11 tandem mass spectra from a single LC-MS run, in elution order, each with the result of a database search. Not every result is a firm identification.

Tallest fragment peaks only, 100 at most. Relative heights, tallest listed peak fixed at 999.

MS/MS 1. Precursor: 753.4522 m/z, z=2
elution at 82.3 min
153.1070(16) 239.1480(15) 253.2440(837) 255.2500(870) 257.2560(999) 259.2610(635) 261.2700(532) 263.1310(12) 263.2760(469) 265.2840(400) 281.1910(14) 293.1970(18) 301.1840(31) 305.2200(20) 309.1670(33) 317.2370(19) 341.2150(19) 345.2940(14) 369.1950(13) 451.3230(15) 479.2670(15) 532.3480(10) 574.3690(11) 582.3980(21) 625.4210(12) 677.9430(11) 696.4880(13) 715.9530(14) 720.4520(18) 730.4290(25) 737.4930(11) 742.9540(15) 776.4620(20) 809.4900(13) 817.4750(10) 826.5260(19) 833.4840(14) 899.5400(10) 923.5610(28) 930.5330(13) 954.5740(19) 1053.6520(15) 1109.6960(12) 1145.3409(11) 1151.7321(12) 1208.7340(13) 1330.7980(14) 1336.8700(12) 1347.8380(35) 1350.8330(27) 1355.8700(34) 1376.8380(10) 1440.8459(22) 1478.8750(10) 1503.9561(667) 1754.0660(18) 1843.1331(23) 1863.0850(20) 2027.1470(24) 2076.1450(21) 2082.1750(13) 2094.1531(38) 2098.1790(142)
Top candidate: [TMTpro]-AVTPGPPMK[TMTpro], fairly confident
Fragment ions: 730.4290 = b5, 776.4620 = y4, 451.3230 = y1, 833.4840 = y5, 809.4900 = b6-H2O, 930.5330 = y6

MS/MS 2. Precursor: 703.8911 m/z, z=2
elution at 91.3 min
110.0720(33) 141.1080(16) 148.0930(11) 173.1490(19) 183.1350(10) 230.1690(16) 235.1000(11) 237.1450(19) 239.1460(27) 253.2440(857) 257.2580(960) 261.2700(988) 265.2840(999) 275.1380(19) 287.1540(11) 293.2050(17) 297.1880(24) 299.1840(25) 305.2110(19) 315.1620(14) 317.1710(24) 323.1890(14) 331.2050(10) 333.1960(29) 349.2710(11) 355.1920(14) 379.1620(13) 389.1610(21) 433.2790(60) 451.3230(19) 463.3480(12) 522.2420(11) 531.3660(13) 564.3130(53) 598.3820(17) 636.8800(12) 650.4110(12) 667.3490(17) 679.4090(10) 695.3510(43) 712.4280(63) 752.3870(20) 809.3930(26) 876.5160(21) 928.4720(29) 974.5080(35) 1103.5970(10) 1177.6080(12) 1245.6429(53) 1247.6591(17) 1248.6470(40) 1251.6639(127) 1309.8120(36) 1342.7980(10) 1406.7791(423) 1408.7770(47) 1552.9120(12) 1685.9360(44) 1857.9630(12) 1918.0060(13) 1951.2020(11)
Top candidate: [TMTpro]-QMMGGFK[TMTpro], fairly confident
Fragment ions: 1406.7791 = precursor, 712.4280 = y4, 433.2790 = b1, 564.3130 = b2, 695.3510 = b3, 974.5080 = y6, 809.3930 = b5, 752.3870 = b4, 305.2110 = whole tag, 451.3230 = y1, 598.3820 = y2, 667.3490 = a3

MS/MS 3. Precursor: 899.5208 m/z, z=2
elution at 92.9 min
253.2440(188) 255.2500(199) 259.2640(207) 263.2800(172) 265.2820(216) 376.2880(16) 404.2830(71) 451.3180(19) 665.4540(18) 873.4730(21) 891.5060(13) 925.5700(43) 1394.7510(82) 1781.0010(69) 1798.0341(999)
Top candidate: [TMTpro]-VPNGSNPYTLK[TMTpro], fairly confident
Fragment ions: 1798.0341 = precursor, 1394.7510 = y10, 404.2830 = b1, 925.5700 = y5, 873.4730 = b6, 451.3180 = y1, 665.4540 = y3, 376.2880 = a1

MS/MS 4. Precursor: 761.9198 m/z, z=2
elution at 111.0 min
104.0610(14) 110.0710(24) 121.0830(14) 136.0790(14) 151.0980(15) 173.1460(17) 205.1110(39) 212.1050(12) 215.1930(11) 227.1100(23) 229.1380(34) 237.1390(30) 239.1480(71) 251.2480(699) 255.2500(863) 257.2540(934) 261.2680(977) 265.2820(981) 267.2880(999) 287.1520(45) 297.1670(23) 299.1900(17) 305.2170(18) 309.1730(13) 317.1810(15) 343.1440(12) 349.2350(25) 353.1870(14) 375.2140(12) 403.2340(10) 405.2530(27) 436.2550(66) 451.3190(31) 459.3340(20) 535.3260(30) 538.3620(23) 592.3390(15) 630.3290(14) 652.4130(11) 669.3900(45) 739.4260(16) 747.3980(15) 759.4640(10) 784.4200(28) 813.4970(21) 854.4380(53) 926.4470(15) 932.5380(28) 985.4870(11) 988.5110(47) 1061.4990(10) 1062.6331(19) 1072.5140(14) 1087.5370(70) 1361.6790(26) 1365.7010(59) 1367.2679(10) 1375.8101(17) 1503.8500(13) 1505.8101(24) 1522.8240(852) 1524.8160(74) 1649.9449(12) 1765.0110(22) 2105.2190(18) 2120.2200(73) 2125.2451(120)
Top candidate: [TMTpro]-MVGFDMSK[TMTpro], fairly confident
Fragment ions: 1522.8240 = precursor, 436.2550 = b1, 854.4380 = b5, 988.5110 = y6, 669.3900 = y3, 451.3190 = y1, 535.3260 = b2, 784.4200 = y4, 538.3620 = y2, 305.2170 = whole tag, 739.4260 = b4, 592.3390 = b3, 1072.5140 = b7, 985.4870 = b6

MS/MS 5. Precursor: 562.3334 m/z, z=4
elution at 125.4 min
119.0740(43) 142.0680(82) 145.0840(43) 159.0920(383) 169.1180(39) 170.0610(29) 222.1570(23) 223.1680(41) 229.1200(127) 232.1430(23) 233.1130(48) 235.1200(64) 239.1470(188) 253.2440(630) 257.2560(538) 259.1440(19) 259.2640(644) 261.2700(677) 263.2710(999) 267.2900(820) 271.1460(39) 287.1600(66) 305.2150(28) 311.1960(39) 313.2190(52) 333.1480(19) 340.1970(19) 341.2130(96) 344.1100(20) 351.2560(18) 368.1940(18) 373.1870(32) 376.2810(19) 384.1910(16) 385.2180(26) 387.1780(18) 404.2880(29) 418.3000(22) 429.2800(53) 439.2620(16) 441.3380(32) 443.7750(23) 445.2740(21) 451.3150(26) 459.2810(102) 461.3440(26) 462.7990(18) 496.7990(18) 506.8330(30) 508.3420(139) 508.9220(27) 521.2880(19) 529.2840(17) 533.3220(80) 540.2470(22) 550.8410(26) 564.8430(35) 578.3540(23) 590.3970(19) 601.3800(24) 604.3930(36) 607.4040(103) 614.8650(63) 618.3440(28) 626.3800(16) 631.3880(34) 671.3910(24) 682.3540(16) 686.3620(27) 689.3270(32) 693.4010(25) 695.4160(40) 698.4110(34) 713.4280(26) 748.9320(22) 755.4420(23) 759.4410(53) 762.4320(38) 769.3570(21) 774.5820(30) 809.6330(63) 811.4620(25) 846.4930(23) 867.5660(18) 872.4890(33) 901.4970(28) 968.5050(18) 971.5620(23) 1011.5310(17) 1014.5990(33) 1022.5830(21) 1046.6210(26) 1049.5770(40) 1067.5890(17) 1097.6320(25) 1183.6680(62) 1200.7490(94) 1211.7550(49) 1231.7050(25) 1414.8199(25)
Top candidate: [TMTpro]-VELDRLPTWQPVGK[TMTpro], fairly confident
Fragment ions: 159.0920 = W immonium, 508.3420 = y2, 607.4040 = y3, 459.2810 = b5^2+, 533.3220 = b2, 614.8650 = b8^2+, 404.2880 = b1, 305.2150 = whole tag, 451.3150 = y1, 1414.8199 = b9, 811.4620 = b11-H2O^2+, 376.2810 = a1

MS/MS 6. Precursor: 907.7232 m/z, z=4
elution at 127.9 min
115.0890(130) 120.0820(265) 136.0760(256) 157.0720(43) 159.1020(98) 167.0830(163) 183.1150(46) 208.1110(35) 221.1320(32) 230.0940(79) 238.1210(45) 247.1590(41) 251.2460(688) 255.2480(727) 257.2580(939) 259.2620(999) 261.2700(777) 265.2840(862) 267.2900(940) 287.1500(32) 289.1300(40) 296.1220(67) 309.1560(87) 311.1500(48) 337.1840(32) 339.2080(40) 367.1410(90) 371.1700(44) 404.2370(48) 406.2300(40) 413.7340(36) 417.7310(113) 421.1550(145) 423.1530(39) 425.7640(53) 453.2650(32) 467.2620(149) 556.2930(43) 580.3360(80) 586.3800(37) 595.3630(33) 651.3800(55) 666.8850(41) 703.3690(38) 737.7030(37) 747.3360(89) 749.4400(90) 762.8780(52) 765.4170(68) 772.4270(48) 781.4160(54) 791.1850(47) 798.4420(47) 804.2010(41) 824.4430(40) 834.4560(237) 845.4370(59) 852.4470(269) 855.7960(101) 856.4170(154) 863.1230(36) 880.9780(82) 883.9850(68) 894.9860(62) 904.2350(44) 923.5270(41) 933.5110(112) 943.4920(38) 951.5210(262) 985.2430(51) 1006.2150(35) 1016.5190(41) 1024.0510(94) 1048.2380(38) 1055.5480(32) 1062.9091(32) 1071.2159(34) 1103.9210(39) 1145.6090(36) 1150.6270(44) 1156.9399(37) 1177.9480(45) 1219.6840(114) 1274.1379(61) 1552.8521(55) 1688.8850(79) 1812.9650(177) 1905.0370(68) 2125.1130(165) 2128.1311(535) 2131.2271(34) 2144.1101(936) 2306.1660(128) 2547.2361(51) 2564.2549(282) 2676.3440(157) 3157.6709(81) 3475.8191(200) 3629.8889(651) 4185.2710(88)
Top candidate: [TMTpro]-QFANSVLPC[Carbamidomethyl]YPGSNVENNLWQRPSNK[TMTpro], confident
Fragment ions: 2144.1101 = y16, 2564.2549 = y19, 852.4470 = b5, 120.0820 = F immonium, 951.5210 = b6, 136.0760 = Y immonium, 421.1550 = internal-PC[Carbamidomethyl]Y, 1219.6840 = y7, 933.5110 = b6-H2O, 749.4400 = y4, 580.3360 = b2, 765.4170 = b4, 894.9860 = y12^2+, 1274.1379 = y19-NH3^2+, 845.4370 = y11^2+, 651.3800 = b3, 2547.2361 = y19-NH3, 772.4270 = y10-NH3^2+, 666.8850 = y8^2+, 923.5270 = a6, 943.4920 = y13-NH3^2+

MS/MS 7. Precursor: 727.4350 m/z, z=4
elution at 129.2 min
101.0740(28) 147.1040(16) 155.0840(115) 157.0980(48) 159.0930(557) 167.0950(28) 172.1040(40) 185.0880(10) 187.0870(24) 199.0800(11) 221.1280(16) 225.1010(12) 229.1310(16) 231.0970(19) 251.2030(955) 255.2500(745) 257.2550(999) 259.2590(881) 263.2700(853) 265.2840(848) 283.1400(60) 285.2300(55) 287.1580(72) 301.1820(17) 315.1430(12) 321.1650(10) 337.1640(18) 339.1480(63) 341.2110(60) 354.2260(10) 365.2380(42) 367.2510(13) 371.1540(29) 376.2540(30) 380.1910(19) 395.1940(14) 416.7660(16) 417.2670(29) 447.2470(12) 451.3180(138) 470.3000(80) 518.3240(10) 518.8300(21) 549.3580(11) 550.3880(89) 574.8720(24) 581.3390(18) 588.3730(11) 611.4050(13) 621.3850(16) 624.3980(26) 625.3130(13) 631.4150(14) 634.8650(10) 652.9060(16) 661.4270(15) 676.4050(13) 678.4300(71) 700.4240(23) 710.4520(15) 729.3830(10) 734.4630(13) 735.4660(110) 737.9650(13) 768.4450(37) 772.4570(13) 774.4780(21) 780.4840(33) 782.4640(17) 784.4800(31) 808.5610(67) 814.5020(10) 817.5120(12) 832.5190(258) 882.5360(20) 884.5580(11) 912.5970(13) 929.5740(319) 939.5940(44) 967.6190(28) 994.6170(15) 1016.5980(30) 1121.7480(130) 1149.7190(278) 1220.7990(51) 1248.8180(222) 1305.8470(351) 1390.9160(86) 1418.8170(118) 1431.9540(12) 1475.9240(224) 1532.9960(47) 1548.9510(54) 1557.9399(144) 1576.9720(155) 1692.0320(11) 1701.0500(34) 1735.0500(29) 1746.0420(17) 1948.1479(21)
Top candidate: [TMTpro]-AK[TMTpro]MPIVGLGTWQSPPGQVK[TMTpro], confident
Fragment ions: 159.0930 = W immonium, 929.5740 = y6, 1149.7190 = b5, 832.5190 = y5, 1475.9240 = b9, 1248.8180 = b6, 1576.9720 = b10, 451.3180 = y1, 735.4660 = y4, 550.3880 = y2, 470.3000 = b3^2+, 808.5610 = b2, 283.1400 = internal-PGQ, 1220.7990 = a6, 939.5940 = b3, 780.4840 = b10-NH3^2+, 376.2540 = b1, 1016.5980 = y7, 518.8300 = b4^2+, 380.1910 = internal-PPGQ, 1746.0420 = b11-NH3, 416.7660 = y5^2+, 661.4270 = y3-NH3

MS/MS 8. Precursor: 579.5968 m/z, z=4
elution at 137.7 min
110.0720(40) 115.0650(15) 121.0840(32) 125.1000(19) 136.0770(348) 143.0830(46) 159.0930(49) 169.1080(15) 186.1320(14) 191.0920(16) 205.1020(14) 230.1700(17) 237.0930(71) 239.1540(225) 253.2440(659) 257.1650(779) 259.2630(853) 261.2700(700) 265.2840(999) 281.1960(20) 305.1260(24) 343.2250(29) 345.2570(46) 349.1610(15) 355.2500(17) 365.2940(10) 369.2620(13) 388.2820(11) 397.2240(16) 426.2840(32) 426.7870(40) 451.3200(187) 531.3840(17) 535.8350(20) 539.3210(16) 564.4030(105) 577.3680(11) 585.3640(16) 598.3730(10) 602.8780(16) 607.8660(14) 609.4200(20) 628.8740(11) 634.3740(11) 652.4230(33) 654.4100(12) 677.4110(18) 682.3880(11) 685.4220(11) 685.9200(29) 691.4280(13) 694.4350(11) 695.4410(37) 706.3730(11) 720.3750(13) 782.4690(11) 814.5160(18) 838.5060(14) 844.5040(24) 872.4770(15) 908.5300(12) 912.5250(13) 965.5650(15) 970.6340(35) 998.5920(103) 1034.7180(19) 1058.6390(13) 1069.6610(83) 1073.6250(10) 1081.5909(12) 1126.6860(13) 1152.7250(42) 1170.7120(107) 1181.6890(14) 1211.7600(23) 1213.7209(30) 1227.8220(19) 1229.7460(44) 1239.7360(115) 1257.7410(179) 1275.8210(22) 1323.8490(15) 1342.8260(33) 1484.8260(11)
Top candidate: [TMTpro]-K[TMTpro]NFATSLYSMIK[TMTpro], confident
Fragment ions: 136.0770 = Y immonium, 451.3200 = y1, 1257.7410 = b6, 1239.7360 = b6-H2O, 1170.7120 = b5, 564.4030 = y2, 1069.6610 = b4, 1229.7460 = a6, 695.4410 = y3, 970.6340 = a3, 426.2840 = b2^2+, 685.9200 = b7^2+, 677.4110 = b7-NH3^2+, 369.2620 = b1^2+, 1058.6390 = y6, 782.4690 = y4

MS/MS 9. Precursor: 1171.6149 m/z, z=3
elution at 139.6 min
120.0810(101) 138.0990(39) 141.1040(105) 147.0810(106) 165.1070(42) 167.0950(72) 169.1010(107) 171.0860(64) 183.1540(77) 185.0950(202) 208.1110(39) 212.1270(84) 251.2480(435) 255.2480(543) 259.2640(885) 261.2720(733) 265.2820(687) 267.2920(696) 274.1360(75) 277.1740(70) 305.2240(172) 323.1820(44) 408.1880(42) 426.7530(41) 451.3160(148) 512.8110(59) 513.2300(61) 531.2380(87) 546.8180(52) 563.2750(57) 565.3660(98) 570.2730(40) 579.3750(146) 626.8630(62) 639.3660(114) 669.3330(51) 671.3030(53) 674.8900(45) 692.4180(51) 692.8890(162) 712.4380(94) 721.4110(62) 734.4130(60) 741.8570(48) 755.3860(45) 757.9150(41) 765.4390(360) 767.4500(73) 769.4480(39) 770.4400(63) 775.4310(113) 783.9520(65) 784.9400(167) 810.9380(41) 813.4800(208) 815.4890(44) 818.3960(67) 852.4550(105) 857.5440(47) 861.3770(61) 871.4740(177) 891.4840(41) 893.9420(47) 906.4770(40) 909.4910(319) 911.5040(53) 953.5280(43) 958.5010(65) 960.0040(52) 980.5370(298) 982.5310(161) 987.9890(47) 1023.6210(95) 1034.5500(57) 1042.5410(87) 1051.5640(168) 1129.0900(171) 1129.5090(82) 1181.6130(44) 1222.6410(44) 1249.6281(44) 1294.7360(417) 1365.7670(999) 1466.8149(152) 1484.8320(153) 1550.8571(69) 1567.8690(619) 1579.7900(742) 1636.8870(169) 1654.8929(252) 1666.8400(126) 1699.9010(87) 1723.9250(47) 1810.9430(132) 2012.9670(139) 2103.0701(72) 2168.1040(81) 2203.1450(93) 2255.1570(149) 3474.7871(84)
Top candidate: [TMTpro]-FLFTPLSTTATTSSSSPATASTAAGSGEQK[TMTpro], fairly confident
Fragment ions: 1365.7670 = b10-H2O, 1567.8690 = b12-H2O, 1294.7360 = b9-H2O, 765.4390 = y4, 909.4910 = y6, 980.5370 = y7, 1654.8929 = b13-H2O, 813.4800 = b4, 1051.5640 = y8, 1484.8320 = b11, 1466.8149 = b11-H2O, 451.3160 = y1, 579.3750 = y2, 1666.8400 = y15, 120.0810 = F immonium, 565.3660 = b2, 1023.6210 = b6, 712.4380 = b3, 2203.1450 = b19, 1034.5500 = y8-NH3, 1222.6410 = y10-NH3, 891.4840 = y6-H2O

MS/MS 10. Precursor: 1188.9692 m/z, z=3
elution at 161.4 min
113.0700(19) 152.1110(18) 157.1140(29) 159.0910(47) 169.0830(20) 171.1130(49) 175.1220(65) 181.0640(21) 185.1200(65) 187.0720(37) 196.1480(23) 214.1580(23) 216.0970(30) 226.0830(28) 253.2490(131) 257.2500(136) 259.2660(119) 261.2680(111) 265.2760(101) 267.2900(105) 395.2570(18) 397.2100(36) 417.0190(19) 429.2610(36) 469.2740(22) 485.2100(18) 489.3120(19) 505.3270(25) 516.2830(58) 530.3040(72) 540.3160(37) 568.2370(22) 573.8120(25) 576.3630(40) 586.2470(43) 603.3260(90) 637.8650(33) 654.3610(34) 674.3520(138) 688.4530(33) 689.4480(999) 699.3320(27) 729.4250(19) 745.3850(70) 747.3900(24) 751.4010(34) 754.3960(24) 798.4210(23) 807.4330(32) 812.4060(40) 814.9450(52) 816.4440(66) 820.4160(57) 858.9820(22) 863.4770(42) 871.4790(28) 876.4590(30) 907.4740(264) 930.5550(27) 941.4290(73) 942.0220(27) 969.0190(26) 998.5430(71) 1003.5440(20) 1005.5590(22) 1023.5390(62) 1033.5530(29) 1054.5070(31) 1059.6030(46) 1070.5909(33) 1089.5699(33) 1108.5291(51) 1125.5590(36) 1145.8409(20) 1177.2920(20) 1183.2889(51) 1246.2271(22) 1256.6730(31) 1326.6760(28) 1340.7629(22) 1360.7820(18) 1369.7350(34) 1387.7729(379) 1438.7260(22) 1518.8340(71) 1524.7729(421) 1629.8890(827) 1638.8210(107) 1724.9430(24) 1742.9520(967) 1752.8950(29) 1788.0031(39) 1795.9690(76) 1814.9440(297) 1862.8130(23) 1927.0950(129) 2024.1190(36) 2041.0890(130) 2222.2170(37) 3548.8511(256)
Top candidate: [TMTpro]-TVAIPSGESQINQIALNPTGTFLYAASGNAVR, confident
Fragment ions: 689.4480 = b4, 1742.9520 = b14, 1629.8890 = b13, 1524.7729 = y15, 1387.7729 = b11, 674.3520 = y7, 2041.0890 = b17, 1927.0950 = b16, 1638.8210 = y16, 603.3260 = y6, 1795.9690 = b15-H2O, 745.3850 = y8, 175.1220 = y1, 1023.5390 = y20-H2O^2+, 516.2830 = y5, 1183.2889 = precursor-NH3^3+, 171.1130 = internal-VA, 1059.6030 = b8, 586.2470 = internal-PSGESQ, 576.3630 = b3, 2222.2170 = b19-NH3, 187.0720 = internal-GE, 2024.1190 = b17-NH3, 1089.5699 = y21^2+, 1256.6730 = b10-H2O, 876.4590 = y17^2+, 216.0970 = internal-SQ, 1326.6760 = y13, 930.5550 = b7, 505.3270 = b2, 1724.9430 = b14-H2O, 469.2740 = internal-INQI, 1438.7260 = y28^2+, 1003.5440 = y10-H2O

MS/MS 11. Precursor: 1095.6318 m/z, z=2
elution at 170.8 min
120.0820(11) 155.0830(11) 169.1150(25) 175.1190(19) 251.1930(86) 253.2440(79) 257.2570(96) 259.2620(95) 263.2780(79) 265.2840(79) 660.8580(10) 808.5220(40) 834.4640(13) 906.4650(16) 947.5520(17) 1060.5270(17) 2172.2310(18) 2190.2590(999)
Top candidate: [TMTpro]-WTELLPLIQQYQVVR, tentative
Fragment ions: 2190.2590 = precursor, 175.1190 = y1, 947.5520 = b5, 834.4640 = b4

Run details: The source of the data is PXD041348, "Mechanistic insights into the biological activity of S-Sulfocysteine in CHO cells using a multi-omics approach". The sample comes from Cricetulus griseus. Conditions of this sample: run type: fraction series; strain: CHO-K1 GS; material: cells; extract: tryptic peptides, high pH reversed-phase fraction; fraction: fraction 4. The proteins underwent trypsin digestion. Which instrument? timsTOF Pro.